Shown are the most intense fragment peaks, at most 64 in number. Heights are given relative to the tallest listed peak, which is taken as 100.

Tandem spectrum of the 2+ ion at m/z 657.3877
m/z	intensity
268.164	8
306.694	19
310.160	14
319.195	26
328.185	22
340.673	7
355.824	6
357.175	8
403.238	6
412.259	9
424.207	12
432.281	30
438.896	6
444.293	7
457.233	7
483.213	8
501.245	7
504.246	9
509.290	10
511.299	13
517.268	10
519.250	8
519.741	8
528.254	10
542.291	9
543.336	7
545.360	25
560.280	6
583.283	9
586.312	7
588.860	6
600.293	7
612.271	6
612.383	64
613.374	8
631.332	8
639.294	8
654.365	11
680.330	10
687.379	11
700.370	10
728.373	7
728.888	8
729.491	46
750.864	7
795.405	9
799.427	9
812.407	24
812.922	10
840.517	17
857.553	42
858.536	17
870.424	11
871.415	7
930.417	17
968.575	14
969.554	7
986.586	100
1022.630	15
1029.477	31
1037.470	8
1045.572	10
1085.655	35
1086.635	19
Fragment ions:
ion	m/z
y3 +TAK	319.20
y4 +L	432.28
y5 +L	545.36
y7 +AL	729.49
y8 +Q	857.55
y9 +E	986.59
y10 +V	1085.66
y10²⁺	543.34
b3 +DLV	328.19
b4 +E	457.23
y8-NH3	840.52
y9-H2O	968.58
y9-NH3	969.55
b6-NH3	639.29
internal-VEQ	357.18
Best candidate: DLVEQALLLTAK, probability 0.99
Mods: none | Calculated monoisotopic mass: 1312.7602 Da | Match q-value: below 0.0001 | Protein match: TssC1 N-terminal domain-containing protein (MXAN_0113, Q1DG27) | Residues: 210-221 | Order taken from the database: D1-L2, A6-L7, T10-K12

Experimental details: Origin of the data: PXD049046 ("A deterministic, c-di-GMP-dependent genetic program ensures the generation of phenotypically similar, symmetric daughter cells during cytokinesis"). Sampled organism(s): Myxococcus xanthus. Conditions of this sample: material: cells; treatment: biotin 100 µM and cephalexin 35 µg/ml; time: 4 h; medium: 1% CTT liquid medium; extract: streptavidin enrichment of biotinylated proteins, on-bead tryptic digest. The protease used was trypsin. The fragmentation method was HCD, and the measurements were made on Orbitrap Exploris 480.